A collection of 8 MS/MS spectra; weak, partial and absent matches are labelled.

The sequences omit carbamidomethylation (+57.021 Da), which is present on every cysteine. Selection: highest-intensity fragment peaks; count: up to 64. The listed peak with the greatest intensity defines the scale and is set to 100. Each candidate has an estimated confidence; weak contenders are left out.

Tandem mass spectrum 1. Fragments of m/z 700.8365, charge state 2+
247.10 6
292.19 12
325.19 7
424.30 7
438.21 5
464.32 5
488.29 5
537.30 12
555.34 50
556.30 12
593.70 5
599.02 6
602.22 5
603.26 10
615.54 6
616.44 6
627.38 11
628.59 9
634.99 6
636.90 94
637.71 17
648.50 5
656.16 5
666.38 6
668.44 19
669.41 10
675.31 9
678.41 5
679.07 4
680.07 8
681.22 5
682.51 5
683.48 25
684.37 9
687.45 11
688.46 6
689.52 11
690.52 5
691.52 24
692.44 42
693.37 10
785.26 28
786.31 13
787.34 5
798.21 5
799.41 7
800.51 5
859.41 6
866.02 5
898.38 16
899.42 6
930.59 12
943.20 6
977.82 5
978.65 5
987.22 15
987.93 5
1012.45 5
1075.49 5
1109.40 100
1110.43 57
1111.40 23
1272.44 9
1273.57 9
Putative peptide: KYPNLSAYCER [0.99]
Mods: only the fixed ones
Precursor error: +2.1 ppm
Bond coverage: 6 of 10
Annotation:
247.10 6 n/a
292.19 12 b(2)
325.19 7 n/a
424.30 7 n/a
438.21 5 n/a
464.32 5 n/a
488.29 5 n/a
537.30 12 n/a
555.34 50 y(9)++
556.30 12 n/a
593.70 5 n/a
599.02 6 n/a
602.22 5 n/a
603.26 10 n/a
615.54 6 n/a
616.44 6 n/a
627.38 11 y(4)
628.59 9 n/a
634.99 6 n/a
636.90 94 y(10)++
637.71 17 n/a
648.50 5 n/a
656.16 5 n/a
666.38 6 n/a
668.44 19 n/a
669.41 10 n/a
675.31 9 a(6)
678.41 5 n/a
679.07 4 n/a
680.07 8 n/a
681.22 5 n/a
682.51 5 n/a
683.48 25 n/a
684.37 9 n/a
687.45 11 n/a
688.46 6 n/a
689.52 11 n/a
690.52 5 n/a
691.52 24 n/a
692.44 42 n/a
693.37 10 n/a
785.26 28 y(6)
786.31 13 y(6) iso1
787.34 5 n/a
798.21 5 n/a
799.41 7 n/a
800.51 5 n/a
859.41 6 n/a
866.02 5 n/a
898.38 16 y(7)
899.42 6 y(7) iso1
930.59 12 n/a
943.20 6 n/a
977.82 5 n/a
978.65 5 n/a
987.22 15 n/a
987.93 5 n/a
1012.45 5 y(8)
1075.49 5 n/a
1109.40 100 y(9)
1110.43 57 y(9) iso1
1111.40 23 n/a
1272.44 9 y(10)
1273.57 9 n/a

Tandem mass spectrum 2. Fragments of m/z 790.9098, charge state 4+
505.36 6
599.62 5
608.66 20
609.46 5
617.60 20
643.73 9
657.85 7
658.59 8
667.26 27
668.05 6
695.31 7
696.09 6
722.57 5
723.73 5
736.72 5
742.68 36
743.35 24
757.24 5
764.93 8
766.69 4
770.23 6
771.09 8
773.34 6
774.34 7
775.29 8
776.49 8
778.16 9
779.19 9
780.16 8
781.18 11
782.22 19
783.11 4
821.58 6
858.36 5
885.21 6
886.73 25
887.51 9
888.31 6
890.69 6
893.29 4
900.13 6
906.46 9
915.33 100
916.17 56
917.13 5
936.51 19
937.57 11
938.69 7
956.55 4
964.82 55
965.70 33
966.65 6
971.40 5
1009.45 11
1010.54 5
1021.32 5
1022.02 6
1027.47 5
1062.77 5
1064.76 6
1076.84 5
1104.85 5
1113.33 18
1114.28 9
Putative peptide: LHLQTEVDPSLVGGMTVTIGDKFIDM[Oxidation]SLK [0.65]; LHLQTEVDPSLVGGM[Oxidation]TVTIGDKFIDMSLK [0.25]
The site of the modification is ambiguous.
Annotation, assuming the first:
505.36 6 n/a
599.62 5 n/a
608.66 20 n/a
609.46 5 n/a
617.60 20 b(11)++
643.73 9 y(18)+++
657.85 7 n/a
658.59 8 n/a
667.26 27 b(12)++
668.05 6 n/a
695.31 7 n/a
696.09 6 n/a
722.57 5 n/a
723.73 5 n/a
736.72 5 n/a
742.68 36 y(21)+++
743.35 24 n/a
757.24 5 n/a
764.93 8 n/a
766.69 4 n/a
770.23 6 n/a
771.09 8 n/a
773.34 6 n/a
774.34 7 n/a
775.29 8 n/a
776.49 8 n/a
778.16 9 n/a
779.19 9 n/a
780.16 8 n/a
781.18 11 n/a
782.22 19 n/a
783.11 4 n/a
821.58 6 b(7)
858.36 5 n/a
885.21 6 n/a
886.73 25 y(16)++
887.51 9 n/a
888.31 6 n/a
890.69 6 n/a
893.29 4 n/a
900.13 6 n/a
906.46 9 n/a
915.33 100 y(17)++
916.17 56 n/a
917.13 5 n/a
936.51 19 b(8)
937.57 11 b(8) iso1
938.69 7 n/a
956.55 4 n/a
964.82 55 y(18)++
965.70 33 n/a
966.65 6 n/a
971.40 5 n/a
1009.45 11 n/a
1010.54 5 n/a
1021.32 5 n/a
1022.02 6 n/a
1027.47 5 n/a
1062.77 5 n/a
1064.76 6 n/a
1076.84 5 n/a
1104.85 5 n/a
1113.33 18 y(21)++
1114.28 9 n/a

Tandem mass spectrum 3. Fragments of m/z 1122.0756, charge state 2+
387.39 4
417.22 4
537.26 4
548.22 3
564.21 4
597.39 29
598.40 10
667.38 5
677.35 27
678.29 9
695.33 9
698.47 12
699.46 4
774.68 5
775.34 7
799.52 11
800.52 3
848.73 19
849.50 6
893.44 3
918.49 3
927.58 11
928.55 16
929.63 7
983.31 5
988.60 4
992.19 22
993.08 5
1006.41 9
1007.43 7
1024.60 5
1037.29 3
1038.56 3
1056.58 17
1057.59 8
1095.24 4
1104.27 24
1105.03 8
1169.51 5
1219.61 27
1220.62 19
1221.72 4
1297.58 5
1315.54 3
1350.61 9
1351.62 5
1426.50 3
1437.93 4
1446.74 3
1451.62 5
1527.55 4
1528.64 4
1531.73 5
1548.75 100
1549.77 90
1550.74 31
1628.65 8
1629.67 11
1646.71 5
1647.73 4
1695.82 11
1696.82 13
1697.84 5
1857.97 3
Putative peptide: FLEGTFPTMYQETTPIVIR [0.99]
Mods: none
Precursor error: +1.0 ppm
Bond coverage: 13 of 18
Annotation:
387.39 4 y(3)
417.22 4 n/a
537.26 4 n/a
548.22 3 b(5)
564.21 4 n/a
597.39 29 y(5)
598.40 10 y(5) iso1
667.38 5 n/a
677.35 27 b(6)-H2O
678.29 9 b(6)-H2O iso1
695.33 9 b(6)
698.47 12 y(6)
699.46 4 y(6) iso1
774.68 5 n/a
775.34 7 n/a
799.52 11 y(7)
800.52 3 y(7) iso1
848.73 19 y(14)++
849.50 6 n/a
893.44 3 b(8)
918.49 3 y(16)-H2O++
927.58 11 y(16)++
928.55 16 y(8)
929.63 7 y(8) iso1
983.31 5 n/a
988.60 4 n/a
992.19 22 y(17)++
993.08 5 n/a
1006.41 9 b(9)-H2O
1007.43 7 b(9)-H2O iso1
1024.60 5 b(9)
1037.29 3 n/a
1038.56 3 y(9)-H2O
1056.58 17 y(9)
1057.59 8 y(9) iso1
1095.24 4 n/a
1104.27 24 n/a
1105.03 8 n/a
1169.51 5 b(10)-H2O
1219.61 27 y(10)
1220.62 19 y(10) iso1
1221.72 4 n/a
1297.58 5 b(11)-H2O
1315.54 3 b(11)
1350.61 9 y(11)
1351.62 5 y(11) iso1
1426.50 3 b(12)-H2O
1437.93 4 n/a
1446.74 3 n/a
1451.62 5 y(12)
1527.55 4 b(13)-H2O
1528.64 4 n/a
1531.73 5 y(13)-NH3
1548.75 100 y(13)
1549.77 90 y(13) iso1
1550.74 31 n/a
1628.65 8 b(14)-H2O
1629.67 11 b(14)-NH3
1646.71 5 b(14)
1647.73 4 b(14) iso1
1695.82 11 y(14)
1696.82 13 y(14) iso1
1697.84 5 n/a
1857.97 3 n/a

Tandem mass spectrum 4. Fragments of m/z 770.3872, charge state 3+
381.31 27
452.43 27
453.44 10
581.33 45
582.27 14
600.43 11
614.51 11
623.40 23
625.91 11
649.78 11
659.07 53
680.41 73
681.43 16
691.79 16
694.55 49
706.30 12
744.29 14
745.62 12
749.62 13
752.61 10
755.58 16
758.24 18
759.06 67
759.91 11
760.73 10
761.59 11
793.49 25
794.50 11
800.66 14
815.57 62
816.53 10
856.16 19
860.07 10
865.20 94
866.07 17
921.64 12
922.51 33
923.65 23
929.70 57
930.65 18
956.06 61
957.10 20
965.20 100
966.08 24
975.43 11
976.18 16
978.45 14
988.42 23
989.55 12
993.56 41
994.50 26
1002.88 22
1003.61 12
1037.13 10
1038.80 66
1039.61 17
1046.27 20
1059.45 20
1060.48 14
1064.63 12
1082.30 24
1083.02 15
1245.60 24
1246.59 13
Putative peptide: AFSPTQEQVAWAAELVEAFSK [0.99]
Mods: none
Precursor error: +1.0 ppm
Bond coverage: 14 of 20
Annotation:
381.31 27 y(3)
452.43 27 y(4)
453.44 10 y(4) iso1
581.33 45 y(5)
582.27 14 y(5) iso1
600.43 11 n/a
614.51 11 n/a
623.40 23 b(11)++
625.91 11 y(11)++
649.78 11 n/a
659.07 53 b(12)++
680.41 73 y(6)
681.43 16 y(6) iso1
691.79 16 n/a
694.55 49 b(13)++
706.30 12 n/a
744.29 14 n/a
745.62 12 n/a
749.62 13 n/a
752.61 10 n/a
755.58 16 n/a
758.24 18 n/a
759.06 67 b(14)++
759.91 11 n/a
760.73 10 n/a
761.59 11 n/a
793.49 25 y(7)
794.50 11 y(7) iso1
800.66 14 n/a
815.57 62 b(15)++
816.53 10 n/a
856.16 19 n/a
860.07 10 n/a
865.20 94 b(16)++
866.07 17 n/a
921.64 12 n/a
922.51 33 y(8)
923.65 23 y(8) iso1
929.70 57 b(17)++
930.65 18 n/a
956.06 61 b(18)-H2O++
957.10 20 n/a
965.20 100 b(18)++
966.08 24 n/a
975.43 11 n/a
976.18 16 n/a
978.45 14 n/a
988.42 23 b(9)
989.55 12 b(9) iso1
993.56 41 y(9)
994.50 26 y(9) iso1
1002.88 22 y(18)++
1003.61 12 n/a
1037.13 10 n/a
1038.80 66 b(19)++
1039.61 17 n/a
1046.27 20 y(19)++
1059.45 20 b(10)
1060.48 14 b(10) iso1
1064.63 12 y(10)
1082.30 24 b(20)++
1083.02 15 n/a
1245.60 24 b(11)
1246.59 13 b(11) iso1

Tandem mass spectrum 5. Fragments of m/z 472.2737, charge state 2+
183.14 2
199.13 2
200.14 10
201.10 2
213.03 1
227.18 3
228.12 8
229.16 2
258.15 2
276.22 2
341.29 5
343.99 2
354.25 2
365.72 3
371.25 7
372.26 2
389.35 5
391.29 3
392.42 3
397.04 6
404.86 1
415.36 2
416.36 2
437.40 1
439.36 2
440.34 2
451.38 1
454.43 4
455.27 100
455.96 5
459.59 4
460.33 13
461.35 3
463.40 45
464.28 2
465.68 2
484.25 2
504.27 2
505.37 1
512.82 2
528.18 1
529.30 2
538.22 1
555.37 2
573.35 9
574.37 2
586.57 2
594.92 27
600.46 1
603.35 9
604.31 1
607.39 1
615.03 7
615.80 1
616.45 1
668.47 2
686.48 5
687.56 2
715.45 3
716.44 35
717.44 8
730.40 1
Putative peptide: CPILAITR [0.99]
Mods: only the fixed ones
Precursor error: +0.8 ppm
Bond coverage: 6 of 7
Annotation:
183.14 2 n/a
199.13 2 n/a
200.14 10 n/a
201.10 2 n/a
213.03 1 n/a
227.18 3 n/a
228.12 8 n/a
229.16 2 n/a
258.15 2 n/a
276.22 2 y(2)
341.29 5 n/a
343.99 2 n/a
354.25 2 n/a
365.72 3 n/a
371.25 7 n/a
372.26 2 n/a
389.35 5 y(3)
391.29 3 n/a
392.42 3 y(7)++
397.04 6 n/a
404.86 1 n/a
415.36 2 n/a
416.36 2 n/a
437.40 1 n/a
439.36 2 n/a
440.34 2 n/a
451.38 1 n/a
454.43 4 n/a
455.27 100 n/a
455.96 5 n/a
459.59 4 n/a
460.33 13 y(4)
461.35 3 y(4) iso1
463.40 45 precursor-H2O++
464.28 2 n/a
465.68 2 n/a
484.25 2 b(4)
504.27 2 n/a
505.37 1 n/a
512.82 2 n/a
528.18 1 n/a
529.30 2 n/a
538.22 1 n/a
555.37 2 n/a
573.35 9 y(5)
574.37 2 y(5) iso1
586.57 2 n/a
594.92 27 n/a
600.46 1 n/a
603.35 9 n/a
604.31 1 n/a
607.39 1 n/a
615.03 7 n/a
615.80 1 n/a
616.45 1 n/a
668.47 2 n/a
686.48 5 y(6)
687.56 2 y(6) iso1
715.45 3 n/a
716.44 35 n/a
717.44 8 n/a
730.40 1 n/a

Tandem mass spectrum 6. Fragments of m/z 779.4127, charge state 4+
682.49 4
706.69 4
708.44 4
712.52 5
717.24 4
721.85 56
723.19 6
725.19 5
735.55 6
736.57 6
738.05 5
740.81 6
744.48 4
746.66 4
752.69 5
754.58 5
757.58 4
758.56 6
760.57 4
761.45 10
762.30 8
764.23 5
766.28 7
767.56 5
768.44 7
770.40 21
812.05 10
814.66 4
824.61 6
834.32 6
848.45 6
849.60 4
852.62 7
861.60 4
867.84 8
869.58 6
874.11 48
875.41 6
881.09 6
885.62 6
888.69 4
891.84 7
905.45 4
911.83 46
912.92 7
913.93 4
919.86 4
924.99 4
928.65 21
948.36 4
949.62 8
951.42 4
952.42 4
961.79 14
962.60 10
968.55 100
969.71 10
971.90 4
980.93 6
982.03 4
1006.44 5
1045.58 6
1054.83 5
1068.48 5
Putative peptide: VLGLLWNLAHSEDVPTEIMDQALTAHIK [0.90]
Mods: none
Precursor error: -0.1 ppm
Bond coverage: 3 of 27
Annotation:
682.49 4 n/a
706.69 4 n/a
708.44 4 n/a
712.52 5 n/a
717.24 4 n/a
721.85 56 n/a
723.19 6 n/a
725.19 5 n/a
735.55 6 n/a
736.57 6 n/a
738.05 5 n/a
740.81 6 n/a
744.48 4 n/a
746.66 4 n/a
752.69 5 n/a
754.58 5 n/a
757.58 4 n/a
758.56 6 n/a
760.57 4 n/a
761.45 10 n/a
762.30 8 n/a
764.23 5 n/a
766.28 7 n/a
767.56 5 n/a
768.44 7 n/a
770.40 21 n/a
812.05 10 y(22)+++
814.66 4 n/a
824.61 6 n/a
834.32 6 n/a
848.45 6 n/a
849.60 4 n/a
852.62 7 n/a
861.60 4 n/a
867.84 8 n/a
869.58 6 n/a
874.11 48 n/a
875.41 6 n/a
881.09 6 n/a
885.62 6 n/a
888.69 4 n/a
891.84 7 n/a
905.45 4 n/a
911.83 46 y(24)+++
912.92 7 n/a
913.93 4 n/a
919.86 4 n/a
924.99 4 n/a
928.65 21 n/a
948.36 4 n/a
949.62 8 n/a
951.42 4 n/a
952.42 4 n/a
961.79 14 n/a
962.60 10 n/a
968.55 100 y(26)+++
969.71 10 n/a
971.90 4 n/a
980.93 6 n/a
982.03 4 n/a
1006.44 5 n/a
1045.58 6 n/a
1054.83 5 n/a
1068.48 5 n/a

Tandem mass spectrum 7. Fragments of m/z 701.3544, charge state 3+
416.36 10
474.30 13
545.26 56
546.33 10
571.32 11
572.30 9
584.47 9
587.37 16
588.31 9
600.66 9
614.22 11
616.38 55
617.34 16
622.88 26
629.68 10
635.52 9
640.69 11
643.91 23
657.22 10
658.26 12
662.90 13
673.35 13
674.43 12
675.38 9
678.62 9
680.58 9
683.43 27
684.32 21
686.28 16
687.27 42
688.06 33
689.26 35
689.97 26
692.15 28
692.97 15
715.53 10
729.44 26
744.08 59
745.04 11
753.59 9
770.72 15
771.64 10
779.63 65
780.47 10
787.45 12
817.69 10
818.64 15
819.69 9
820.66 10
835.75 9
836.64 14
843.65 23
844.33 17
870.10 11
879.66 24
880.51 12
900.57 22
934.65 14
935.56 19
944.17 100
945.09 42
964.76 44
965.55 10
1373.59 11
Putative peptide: [Acetyl]-MEEIQNLTDKELAEQLR [0.99]
Mods: acetylation on the N-terminus
Precursor error: +2.5 ppm
Bond coverage: 7 of 16
Annotation:
416.36 10 y(3)
474.30 13 n/a
545.26 56 b(4) or y(4)
546.33 10 n/a
571.32 11 n/a
572.30 9 n/a
584.47 9 n/a
587.37 16 n/a
588.31 9 n/a
600.66 9 n/a
614.22 11 n/a
616.38 55 y(5)
617.34 16 y(5) iso1
622.88 26 b(10)++
629.68 10 n/a
635.52 9 n/a
640.69 11 n/a
643.91 23 n/a
657.22 10 n/a
658.26 12 n/a
662.90 13 n/a
673.35 13 b(5)
674.43 12 n/a
675.38 9 n/a
678.62 9 n/a
680.58 9 n/a
683.43 27 n/a
684.32 21 n/a
686.28 16 n/a
687.27 42 b(11)++
688.06 33 n/a
689.26 35 n/a
689.97 26 n/a
692.15 28 n/a
692.97 15 n/a
715.53 10 y(12)++
729.44 26 y(6)
744.08 59 b(12)++
745.04 11 n/a
753.59 9 n/a
770.72 15 n/a
771.64 10 n/a
779.63 65 y(13)++ or b(13)++
780.47 10 n/a
787.45 12 b(6)
817.69 10 n/a
818.64 15 n/a
819.69 9 n/a
820.66 10 n/a
835.75 9 n/a
836.64 14 n/a
843.65 23 n/a
844.33 17 n/a
870.10 11 n/a
879.66 24 n/a
880.51 12 n/a
900.57 22 y(15)++ or b(7)
934.65 14 n/a
935.56 19 n/a
944.17 100 n/a
945.09 42 n/a
964.76 44 b(16)++
965.55 10 n/a
1373.59 11 b(11)

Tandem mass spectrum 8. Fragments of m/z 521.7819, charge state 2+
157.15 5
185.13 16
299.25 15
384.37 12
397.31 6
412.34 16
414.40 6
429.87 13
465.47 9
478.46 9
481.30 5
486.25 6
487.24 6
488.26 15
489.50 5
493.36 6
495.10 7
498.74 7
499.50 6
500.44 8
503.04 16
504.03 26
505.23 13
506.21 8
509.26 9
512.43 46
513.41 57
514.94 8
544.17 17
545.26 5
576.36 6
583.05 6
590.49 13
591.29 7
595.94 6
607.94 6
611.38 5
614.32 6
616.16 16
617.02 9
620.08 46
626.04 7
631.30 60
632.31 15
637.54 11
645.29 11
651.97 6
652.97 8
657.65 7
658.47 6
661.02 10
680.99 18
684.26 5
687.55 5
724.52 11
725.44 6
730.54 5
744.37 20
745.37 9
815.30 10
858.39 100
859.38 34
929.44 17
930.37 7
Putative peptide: IANLSFSYK [0.99]
Mods: none
Precursor error: -0.2 ppm
Bond coverage: 6 of 8
Annotation:
157.15 5 a(2)
185.13 16 b(2)
299.25 15 b(3)
384.37 12 n/a
397.31 6 y(3)
412.34 16 b(4)
414.40 6 n/a
429.87 13 y(7)++
465.47 9 y(8)++
478.46 9 n/a
481.30 5 b(5)-H2O
486.25 6 n/a
487.24 6 n/a
488.26 15 n/a
489.50 5 n/a
493.36 6 n/a
495.10 7 n/a
498.74 7 n/a
499.50 6 n/a
500.44 8 n/a
503.04 16 n/a
504.03 26 n/a
505.23 13 n/a
506.21 8 n/a
509.26 9 n/a
512.43 46 precursor-H2O++
513.41 57 n/a
514.94 8 n/a
544.17 17 y(4)
545.26 5 y(4) iso1
576.36 6 n/a
583.05 6 n/a
590.49 13 n/a
591.29 7 n/a
595.94 6 n/a
607.94 6 n/a
611.38 5 n/a
614.32 6 y(5)-NH3
616.16 16 n/a
617.02 9 n/a
620.08 46 n/a
626.04 7 n/a
631.30 60 y(5)
632.31 15 y(5) iso1
637.54 11 n/a
645.29 11 n/a
651.97 6 n/a
652.97 8 n/a
657.65 7 n/a
658.47 6 n/a
661.02 10 n/a
680.99 18 n/a
684.26 5 n/a
687.55 5 n/a
724.52 11 n/a
725.44 6 n/a
730.54 5 n/a
744.37 20 y(6)
745.37 9 y(6) iso1
815.30 10 n/a
858.39 100 y(7)
859.38 34 y(7) iso1
929.44 17 y(8)
930.37 7 y(8) iso1

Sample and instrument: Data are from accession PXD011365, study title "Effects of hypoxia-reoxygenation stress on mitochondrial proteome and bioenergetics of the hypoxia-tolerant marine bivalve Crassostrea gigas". Species sampled: Magallana gigas. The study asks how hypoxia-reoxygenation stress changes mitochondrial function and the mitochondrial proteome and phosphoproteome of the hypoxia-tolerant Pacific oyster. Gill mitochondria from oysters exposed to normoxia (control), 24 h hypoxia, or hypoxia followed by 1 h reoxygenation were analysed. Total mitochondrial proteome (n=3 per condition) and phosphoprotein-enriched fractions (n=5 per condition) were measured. Digestion of the proteins employed trypsin. Fragment m/z values are accurate only to about 0.5.